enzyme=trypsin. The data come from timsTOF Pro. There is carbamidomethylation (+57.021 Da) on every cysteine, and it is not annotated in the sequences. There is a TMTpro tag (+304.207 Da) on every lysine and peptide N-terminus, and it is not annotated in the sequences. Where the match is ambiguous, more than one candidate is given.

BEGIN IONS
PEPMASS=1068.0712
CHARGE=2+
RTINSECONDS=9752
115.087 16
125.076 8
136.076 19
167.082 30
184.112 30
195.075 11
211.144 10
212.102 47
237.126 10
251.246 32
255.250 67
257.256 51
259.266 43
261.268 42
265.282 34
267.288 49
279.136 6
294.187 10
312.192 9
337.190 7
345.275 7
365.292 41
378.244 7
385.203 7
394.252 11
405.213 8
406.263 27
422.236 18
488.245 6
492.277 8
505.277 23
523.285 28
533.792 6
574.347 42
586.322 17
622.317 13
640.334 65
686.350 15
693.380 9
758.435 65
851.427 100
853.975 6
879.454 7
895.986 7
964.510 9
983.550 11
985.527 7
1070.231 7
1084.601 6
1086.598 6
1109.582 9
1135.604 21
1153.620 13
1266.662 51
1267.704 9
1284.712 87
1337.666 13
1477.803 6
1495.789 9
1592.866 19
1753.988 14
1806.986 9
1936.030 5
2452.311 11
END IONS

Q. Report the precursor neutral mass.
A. Take the m/z, subtract 1.00728, multiply what remains by 2, and you get 2134.128 Da.

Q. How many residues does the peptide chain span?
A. The peptide has 17 residues.

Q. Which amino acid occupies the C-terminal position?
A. Phenylalanine (F).

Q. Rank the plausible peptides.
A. TPAPSPQTSLPNPITYF [0.99]

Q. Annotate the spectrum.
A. {"y7": 851.427, "b10": 1284.712, "b5": 758.435, "y5": 640.334, "b3": 574.347, "PNPIT internal": 523.285, "b1": 406.263, "b13": 1592.866, "Imm-Y": 136.076, "LPNP internal": 422.236, "PNPITY internal": 686.350, "y5-18": 622.317, "b9-18": 1153.620, "b7": 983.550, "b15": 1806.986, "PIT internal": 312.192, "b12": 1495.789, "y8": 964.510, "b10-17": 1267.704, "b12-18": 1477.803, "b8": 1084.601}

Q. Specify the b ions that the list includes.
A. b1, b3, b5, b7, b8, b10, b12, b13 and b15.

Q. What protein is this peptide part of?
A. NADH dehydrogenase [ubiquinone] 1 beta subcomplex subunit 10 (Ndufb10, G3HBP7), residues 17 to 33.

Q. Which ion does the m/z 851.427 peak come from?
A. Ion: y7. m/z: 851.427. Corresponds to the last 7 residues (PNPITYF), charge 1+.

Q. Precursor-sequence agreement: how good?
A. Using the theoretical m/z of 1068.0708, one obtains an error of +0.3 ppm.